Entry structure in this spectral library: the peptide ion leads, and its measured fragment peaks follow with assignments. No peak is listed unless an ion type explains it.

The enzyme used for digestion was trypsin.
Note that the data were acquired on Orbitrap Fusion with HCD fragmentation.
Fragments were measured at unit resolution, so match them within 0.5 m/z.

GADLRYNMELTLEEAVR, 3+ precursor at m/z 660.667
mz:129.05, ab:0.368, ann:b2
mz:136.09, ab:0.295, ann:immonium Y
mz:175.15, ab:0.338, ann:y1
mz:244.02, ab:0.206, ann:b3
mz:329.11, ab:0.118, ann:a4
mz:345.18, ab:0.242, ann:y3
mz:474.21, ab:0.396, ann:y4
mz:603.20, ab:1.000, ann:y5
mz:604.21, ab:0.329, ann:y5 13C
mz:676.29, ab:0.339, ann:b6
mz:716.36, ab:0.614, ann:y6
mz:790.36, ab:0.347, ann:b7
mz:817.39, ab:0.791, ann:y7
mz:921.33, ab:0.230, ann:b8
mz:930.35, ab:0.387, ann:y8
mz:1050.36, ab:0.540, ann:b9
mz:1051.33, ab:0.311, ann:b9 13C
mz:1059.55, ab:0.186, ann:y9
mz:1163.53, ab:0.207, ann:b10
mz:1246.57, ab:0.126, ann:b11-18
mz:1264.50, ab:0.121, ann:b11
ID confidence: 99%

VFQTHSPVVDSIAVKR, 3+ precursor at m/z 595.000
mz:175.06, ab:0.351, ann:y1
mz:219.10, ab:0.542, ann:a2
mz:237.13, ab:0.139, ann:y4^2
mz:247.11, ab:0.237, ann:b2
mz:303.14, ab:0.169, ann:y2
mz:337.22, ab:0.205, ann:y6^2
mz:394.75, ab:0.191, ann:y7^2
mz:399.11, ab:0.131, ann:b7^2
mz:402.30, ab:0.258, ann:y3
mz:435.24, ab:0.102, ann:y8-18^2
mz:444.20, ab:0.129, ann:y8^2
mz:473.26, ab:1.000, ann:y4
mz:474.22, ab:0.156, ann:y4 13C
mz:561.97, ab:0.224, ann:y15^3
mz:585.57, ab:0.718, ann:y11^2
mz:586.37, ab:0.406, ann:y5
mz:654.52, ab:0.197, ann:y12^2
mz:673.34, ab:0.512, ann:y6
mz:674.39, ab:0.147, ann:y6 13C
mz:700.27, ab:0.221, ann:b6
mz:769.03, ab:0.263, ann:y14^2
mz:788.36, ab:0.857, ann:y7
mz:789.31, ab:0.355, ann:y7 13C
mz:842.63, ab:0.254, ann:y15^2
mz:887.50, ab:0.465, ann:y8
mz:888.50, ab:0.241, ann:y8 13C
mz:896.43, ab:0.514, ann:b8
mz:897.40, ab:0.231, ann:b8 13C
mz:986.45, ab:0.072, ann:y9
mz:987.56, ab:0.049, ann:y9 13C
mz:995.48, ab:0.091, ann:b9
mz:1083.58, ab:0.364, ann:y10
mz:1084.57, ab:0.196, ann:y10 13C
mz:1110.49, ab:0.135, ann:b10
mz:1170.63, ab:0.174, ann:y11
mz:1171.53, ab:0.094, ann:y11 13C
mz:1179.55, ab:0.111, ann:b11-18
mz:1197.63, ab:0.114, ann:b11
mz:1307.74, ab:0.028, ann:y12
ID confidence: 99%